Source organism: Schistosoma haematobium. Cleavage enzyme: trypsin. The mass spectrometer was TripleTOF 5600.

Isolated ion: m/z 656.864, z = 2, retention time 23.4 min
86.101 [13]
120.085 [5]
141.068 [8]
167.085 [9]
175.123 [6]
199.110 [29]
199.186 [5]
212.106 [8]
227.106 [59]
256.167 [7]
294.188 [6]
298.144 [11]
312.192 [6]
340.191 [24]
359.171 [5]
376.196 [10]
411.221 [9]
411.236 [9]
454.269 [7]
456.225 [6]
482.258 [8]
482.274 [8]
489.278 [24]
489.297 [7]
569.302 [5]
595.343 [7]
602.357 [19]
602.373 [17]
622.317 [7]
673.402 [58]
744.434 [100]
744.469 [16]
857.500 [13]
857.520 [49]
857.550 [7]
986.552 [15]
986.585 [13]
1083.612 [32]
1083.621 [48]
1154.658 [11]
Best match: GTAPEIAAIINSR
Match confidence: very strong, 99%
Monoisotopic mass: 1311.7147 Da | Intensity explained: 54% | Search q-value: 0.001
Ion assignments: [(141.07, "b2-H2O"), (212.11, "b3-H2O"), (256.17, "int IAA"), (359.17, "y3-NH3"), (376.20, "y3"), (411.22, "int APEI"), (482.26, "int PEIAA"), (489.28, "y4"), (569.30, "b6"), (595.34, "int PEIAAI"), (602.36, "y5"), (622.32, "b7-H2O"), (673.40, "y6"), (744.43, "y7"), (857.52, "y8"), (986.55, "y9"), (1083.61, "y10"), (1154.66, "y11")]